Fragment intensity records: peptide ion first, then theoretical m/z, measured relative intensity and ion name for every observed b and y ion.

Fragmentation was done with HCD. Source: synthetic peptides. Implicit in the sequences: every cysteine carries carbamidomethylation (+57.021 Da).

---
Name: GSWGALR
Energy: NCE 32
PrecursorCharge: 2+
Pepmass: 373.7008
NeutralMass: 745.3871
mass: [145.061,175.119,288.203,359.240,416.262,602.341]
relInt: [0.060,0.170,0.050,0.100,1.000,0.210]
label: ["b(2)","y(1)","y(2)","y(3)","y(4)","y(5)"]

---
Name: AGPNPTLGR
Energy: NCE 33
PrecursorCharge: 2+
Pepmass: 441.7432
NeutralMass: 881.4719
mass: [129.066,175.119,226.119,232.140,272.166,329.188,340.162,345.224,377.714,406.225,446.272,543.325,657.368,754.421,811.442]
relInt: [0.020,0.100,0.010,0.050,0.070,0.020,0.020,0.050,0.090,0.020,0.070,1.000,0.200,0.040,0.010]
label: ["b(2)","y(1)","b(3)","y(2)","y(5)++","y(6)++","b(4)","y(3)","y(7)++","y(8)++","y(4)","y(5)","y(6)","y(7)","y(8)"]

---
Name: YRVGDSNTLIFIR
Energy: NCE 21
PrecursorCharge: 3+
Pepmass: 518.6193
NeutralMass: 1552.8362
mass: [175.119,274.681,288.203,320.172,331.223,381.747,396.685,419.240,435.271,447.209,476.262,503.751,548.355,560.293,591.289,661.440,678.321,762.487,792.363,893.411,1006.495]
relInt: [0.050,0.110,0.040,0.010,0.040,0.030,0.040,0.010,0.480,0.270,0.010,0.140,1.000,0.030,0.050,0.250,0.040,0.060,0.130,0.240,0.110]
label: ["y(1)","y(4)++","y(2)","b(2)","y(5)++","y(6)++","b(7)++","b(3)","y(3)","b(8)++","b(4)","b(9)++","y(4)","b(10)++","b(5)","y(5)","b(6)","y(6)","b(7)","b(8)","b(9)"]

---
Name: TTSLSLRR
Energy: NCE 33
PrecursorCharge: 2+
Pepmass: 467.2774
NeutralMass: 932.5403
mass: [175.119,203.103,266.172,290.135,322.714,331.220,366.230,416.754,444.304,531.336,644.420,731.452,759.436,832.500]
relInt: [1.000,0.420,0.040,0.060,0.080,0.040,0.340,0.450,0.050,0.290,0.140,0.490,0.300,0.050]
label: ["y(1)","b(2)","y(4)++","b(3)","y(5)++","y(2)","y(6)++","y(7)++","y(3)","y(4)","y(5)","y(6)","b(7)","y(7)"]